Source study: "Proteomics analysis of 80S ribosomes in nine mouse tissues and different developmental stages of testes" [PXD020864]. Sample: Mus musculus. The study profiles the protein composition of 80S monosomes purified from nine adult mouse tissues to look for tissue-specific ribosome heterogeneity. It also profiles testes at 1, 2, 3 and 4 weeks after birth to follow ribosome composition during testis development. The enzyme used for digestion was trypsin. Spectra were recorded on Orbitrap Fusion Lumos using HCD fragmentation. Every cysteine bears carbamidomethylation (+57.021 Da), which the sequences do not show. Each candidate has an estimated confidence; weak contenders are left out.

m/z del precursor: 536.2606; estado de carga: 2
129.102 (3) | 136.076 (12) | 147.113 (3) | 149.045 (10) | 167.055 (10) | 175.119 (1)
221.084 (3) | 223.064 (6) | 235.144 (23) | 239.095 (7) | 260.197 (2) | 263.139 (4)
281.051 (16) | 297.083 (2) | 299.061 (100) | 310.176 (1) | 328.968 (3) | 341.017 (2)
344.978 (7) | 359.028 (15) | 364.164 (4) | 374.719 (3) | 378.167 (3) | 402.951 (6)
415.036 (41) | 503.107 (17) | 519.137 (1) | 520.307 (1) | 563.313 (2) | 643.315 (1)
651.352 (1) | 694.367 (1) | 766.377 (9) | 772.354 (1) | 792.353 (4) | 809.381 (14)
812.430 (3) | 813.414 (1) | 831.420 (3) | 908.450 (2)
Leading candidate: YVDMSAK(carb)SK (75%)
Matched peaks:
| m/z | ion |
|---|---|
| 129.102 | y1-H2O+ |
| 136.076 | immonium Y |
| 147.113 | y1+ |
| 235.144 | a2+ |
| 263.139 | b2+ |
| 378.167 | b3+ |
| 563.313 | y5+ |
| 792.353 | y7-NH3+ |
| 809.381 | y7+ |
| 908.450 | y8+ |